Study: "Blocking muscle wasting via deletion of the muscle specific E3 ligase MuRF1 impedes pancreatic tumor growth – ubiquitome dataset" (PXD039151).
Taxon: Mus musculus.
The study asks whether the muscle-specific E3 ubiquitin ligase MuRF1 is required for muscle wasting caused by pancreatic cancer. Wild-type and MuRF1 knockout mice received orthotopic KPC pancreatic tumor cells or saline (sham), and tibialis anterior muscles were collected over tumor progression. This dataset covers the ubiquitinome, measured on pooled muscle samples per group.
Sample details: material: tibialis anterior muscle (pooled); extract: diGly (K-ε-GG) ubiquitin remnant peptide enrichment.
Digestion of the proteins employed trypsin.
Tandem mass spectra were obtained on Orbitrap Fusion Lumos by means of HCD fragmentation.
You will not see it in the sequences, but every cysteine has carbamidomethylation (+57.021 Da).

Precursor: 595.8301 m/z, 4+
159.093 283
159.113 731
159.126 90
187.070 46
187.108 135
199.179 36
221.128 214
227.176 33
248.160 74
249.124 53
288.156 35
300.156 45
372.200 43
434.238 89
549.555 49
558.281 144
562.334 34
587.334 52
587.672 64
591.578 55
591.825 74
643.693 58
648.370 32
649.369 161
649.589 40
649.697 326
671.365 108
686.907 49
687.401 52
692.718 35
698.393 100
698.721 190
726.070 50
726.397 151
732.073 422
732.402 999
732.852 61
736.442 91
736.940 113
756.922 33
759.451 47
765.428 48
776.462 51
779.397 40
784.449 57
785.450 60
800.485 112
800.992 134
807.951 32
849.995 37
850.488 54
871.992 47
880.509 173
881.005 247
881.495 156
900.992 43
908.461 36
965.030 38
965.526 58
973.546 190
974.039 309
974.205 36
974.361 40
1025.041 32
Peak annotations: y2 248.160, y3 434.238, y4 562.334, y6 776.462, y11²⁺ 686.907, y12²⁺ 736.442, y13²⁺ 800.485, y14²⁺ 880.509, y14³⁺ 587.334, y15²⁺ 973.546, y15³⁺ 649.369, y16³⁺ 698.393, y17³⁺ 732.073, b2 187.108, b3 288.156, b16²⁺ 974.039, b16³⁺ 649.697, y6-NH3 759.451, y14-NH3²⁺ 871.992, b15-H2O²⁺ 900.992, b16-H2O²⁺ 965.030, b16-NH3²⁺ 965.526, a2 159.113, prec-NH3⁴⁺ 591.578, int(TF-CO) 221.128, int(TF) 249.124, immonium W 159.093, y14³⁺ M+1 587.672, prec-NH3⁴⁺ M+1 591.825, y16³⁺ M+1 698.721, y17³⁺ M+1 732.402, y12²⁺ M+1 736.940, y13²⁺ M+1 800.992, y14²⁺ M+1 881.005
Plausible peptides: {"SVTFWCKVNRLNVTLKWTK": "very high"}
Intensity explained: 77%
Backbone bonds with an ion: 11 of 18
Measured neutral mass: 2379.291 Da
Order taken from the database: S1-V2, N9-V13, T14-L15, T18-K19